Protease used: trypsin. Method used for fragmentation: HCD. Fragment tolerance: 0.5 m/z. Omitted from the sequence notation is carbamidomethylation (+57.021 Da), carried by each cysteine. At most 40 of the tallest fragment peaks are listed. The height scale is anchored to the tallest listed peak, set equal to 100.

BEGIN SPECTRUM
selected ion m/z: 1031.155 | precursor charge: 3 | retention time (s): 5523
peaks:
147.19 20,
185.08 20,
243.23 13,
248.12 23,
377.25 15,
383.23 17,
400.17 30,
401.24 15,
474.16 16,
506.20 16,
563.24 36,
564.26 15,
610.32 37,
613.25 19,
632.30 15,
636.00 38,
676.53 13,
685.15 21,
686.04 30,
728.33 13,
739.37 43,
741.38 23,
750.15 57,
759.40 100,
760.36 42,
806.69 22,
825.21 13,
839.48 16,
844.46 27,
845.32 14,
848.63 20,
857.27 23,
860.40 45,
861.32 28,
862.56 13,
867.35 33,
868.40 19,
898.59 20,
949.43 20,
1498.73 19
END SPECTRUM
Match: RDQPLEQSNSDVEITTTTSETPVGEETK (confident)
PTMs: none | Chemical formula: C126H207N35O55 | Backbone bonds with an ion: 15 of 27 | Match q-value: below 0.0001 | Measured neutral mass: 3090.443 Da | Order not shown by the fragments: R1-Q3, P4-L5, S8-D11, V12-E13, T16-E20, P22-V23
Assignments:
147.19 y1
248.12 y2
377.25 y3
383.23 b3-NH3
400.17 b3
506.20 y4
563.24 y5
564.26 y5 M+1
610.32 b5
636.00 b11++
739.37 b6
750.15 b13++
759.40 y7
760.36 y7 M+1
806.69 b14++
839.48 a7
857.27 b15++
860.40 y8
861.32 y8 M+1
867.35 b7
868.40 b7 M+1
898.59 b16-H2O++
949.43 b17-NH3++ or b17-H2O++
1498.73 b13